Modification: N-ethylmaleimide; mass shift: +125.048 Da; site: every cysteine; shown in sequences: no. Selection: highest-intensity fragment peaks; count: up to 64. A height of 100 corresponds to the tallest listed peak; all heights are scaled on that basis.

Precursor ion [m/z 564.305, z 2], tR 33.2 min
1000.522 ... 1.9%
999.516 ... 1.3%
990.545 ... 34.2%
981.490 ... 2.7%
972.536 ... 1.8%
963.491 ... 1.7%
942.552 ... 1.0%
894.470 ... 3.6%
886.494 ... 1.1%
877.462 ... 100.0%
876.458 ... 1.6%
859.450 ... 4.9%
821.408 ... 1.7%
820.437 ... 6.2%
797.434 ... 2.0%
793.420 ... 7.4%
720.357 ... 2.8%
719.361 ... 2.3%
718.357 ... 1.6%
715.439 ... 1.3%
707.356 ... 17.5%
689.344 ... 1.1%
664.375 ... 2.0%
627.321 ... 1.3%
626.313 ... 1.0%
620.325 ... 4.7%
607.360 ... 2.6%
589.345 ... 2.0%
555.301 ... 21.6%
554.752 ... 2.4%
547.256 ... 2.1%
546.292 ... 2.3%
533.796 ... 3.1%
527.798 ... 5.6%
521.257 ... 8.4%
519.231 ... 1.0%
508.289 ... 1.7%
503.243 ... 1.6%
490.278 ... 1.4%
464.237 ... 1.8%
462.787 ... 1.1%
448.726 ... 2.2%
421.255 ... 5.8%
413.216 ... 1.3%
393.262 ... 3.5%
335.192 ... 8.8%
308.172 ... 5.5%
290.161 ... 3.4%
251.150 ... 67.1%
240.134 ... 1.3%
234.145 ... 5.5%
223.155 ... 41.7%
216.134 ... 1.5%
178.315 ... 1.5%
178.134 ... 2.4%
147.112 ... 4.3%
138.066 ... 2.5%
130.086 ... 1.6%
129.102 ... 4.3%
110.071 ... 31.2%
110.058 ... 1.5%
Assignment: HLGISVGETSK (near certain, 99%)
Intensity explained: 89% | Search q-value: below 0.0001 | Observed mass: 1126.595 Da | Specificity: one end was not made by the enzyme | Order not shown by the fragments: none
Identified fragments:
| m/z | ion |
|---|---|
| 877.462 | y9+ |
| 251.150 | b2+ |
| 223.155 | a2+ |
| 990.545 | y10+ |
| 110.071 | immonium H |
| 555.301 | p-H2O++ |
| 707.356 | y7+ |
| 335.192 | y3+ |
| 521.257 | y5+ |
| 793.420 | b8+ |
| 820.437 | y8+ |
| 421.255 | b4+ |
| 308.172 | b3+ |
| 234.145 | y2+ |
| 859.450 | y9-H2O+ |
| 620.325 | y6+ |
| 129.102 | y1-H2O+ |
| 147.112 | y1+ |
| 894.470 | b9+ |
| 393.262 | a4+ |
| 290.161 | b3-H2O+ |
| 607.360 | b6+ |
| 589.345 | b6-H2O+ |
| 664.375 | b7+ |
| 464.237 | y4+ |
| 972.536 | y10-H2O+ |
| 508.289 | b5+ |
| 963.491 | b10-H2O+ |
| 130.086 | y1-NH3+ |
| 503.243 | y5-H2O+ |
| 876.458 | b9-H2O+ |
| 216.134 | y2-H2O+ |
| 490.278 | b5-H2O+ |
| 689.344 | y7-H2O+ |

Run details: Organisms in this study: Yarrowia lipolytica and Rhodotorula toruloides. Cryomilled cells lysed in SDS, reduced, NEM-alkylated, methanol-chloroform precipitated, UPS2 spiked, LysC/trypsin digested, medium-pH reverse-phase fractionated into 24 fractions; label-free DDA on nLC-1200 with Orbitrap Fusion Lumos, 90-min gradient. Sample details: strain: IFO0880; material: cells; method: label-free data-dependent acquisition, Orbitrap Fusion Lumos. Enzymatic digestion was performed using trypsin. The method of fragmentation was HCD.